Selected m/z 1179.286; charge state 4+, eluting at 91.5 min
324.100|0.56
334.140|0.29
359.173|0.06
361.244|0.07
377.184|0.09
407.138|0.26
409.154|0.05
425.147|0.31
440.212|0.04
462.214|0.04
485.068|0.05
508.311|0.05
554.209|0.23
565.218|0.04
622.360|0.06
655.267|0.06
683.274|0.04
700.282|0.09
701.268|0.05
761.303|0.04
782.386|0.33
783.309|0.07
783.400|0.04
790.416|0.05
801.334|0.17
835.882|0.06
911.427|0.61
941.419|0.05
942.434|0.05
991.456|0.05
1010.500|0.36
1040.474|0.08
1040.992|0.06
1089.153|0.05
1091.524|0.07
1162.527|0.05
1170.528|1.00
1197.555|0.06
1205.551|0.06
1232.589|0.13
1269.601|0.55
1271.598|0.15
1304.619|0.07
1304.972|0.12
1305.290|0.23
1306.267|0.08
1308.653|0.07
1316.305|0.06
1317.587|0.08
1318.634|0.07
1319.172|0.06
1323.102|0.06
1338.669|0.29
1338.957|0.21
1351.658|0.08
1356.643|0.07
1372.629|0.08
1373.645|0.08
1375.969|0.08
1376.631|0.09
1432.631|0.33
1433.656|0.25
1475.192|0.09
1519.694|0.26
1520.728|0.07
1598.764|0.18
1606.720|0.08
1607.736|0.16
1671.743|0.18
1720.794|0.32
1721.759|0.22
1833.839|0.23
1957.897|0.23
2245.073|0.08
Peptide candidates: {"YC[Carbamidomethyl]TFQTPDLNMFTFHVDSEHPNVVLNSSYVC[Carbamidomethyl]VEC[Carbamidomethyl]NFLTK via the M+1 peak": "50%", "YC[Carbamidomethyl]TFQTPDLNMFTFHVDSEHPN[Deamidated]VVLNSSYVC[Carbamidomethyl]VEC[Carbamidomethyl]NFLTK": "15%", "YC[Carbamidomethyl]TFQTPDLNMFTFHVDSEHPNVVLN[Deamidated]SSYVC[Carbamidomethyl]VEC[Carbamidomethyl]NFLTK": "10%", "YC[Carbamidomethyl]TFQTPDLN[Deamidated]MFTFHVDSEHPNVVLNSSYVC[Carbamidomethyl]VEC[Carbamidomethyl]NFLTK": "10%"}
From protein: Zinc fingers and homeoboxes protein 1 (ZHX1, Q9UKY1)
Labelled peaks for the first candidate: b2 at 324.100 | int. LNM at 359.173 | y3 at 361.244 | int. TFQ at 377.184 | b3-H2O at 407.138 | int. C[Carbamidomethyl]TF at 409.154 | b3 at 425.147 | int. PDLN at 440.212 | y4 at 508.311 | b4-H2O at 554.209 | y5 at 622.360 | b5 at 700.282 | y6 at 782.386 | b6-H2O at 783.309 | b6 at 801.334 | y7 at 911.427 | y8 at 1010.500 | y9 at 1170.528 | y10 at 1269.601 | y12 at 1519.694 | y13 at 1606.720 | y13 isotope at 1607.736 | y14 at 1720.794 | y15 at 1833.839 | b33-NH3++ at 1957.897

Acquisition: Sample organism: Homo sapiens. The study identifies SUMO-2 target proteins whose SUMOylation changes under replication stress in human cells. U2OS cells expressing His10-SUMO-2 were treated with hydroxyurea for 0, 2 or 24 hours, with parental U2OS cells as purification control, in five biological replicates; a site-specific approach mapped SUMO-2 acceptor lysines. Conditions of this sample: strain: U2OS; treatment: untreated; time: 0 h; extract: His10-SUMO-2 conjugate purification (denaturing). The peptides result from digestion with trypsin. Fragmentation: HCD.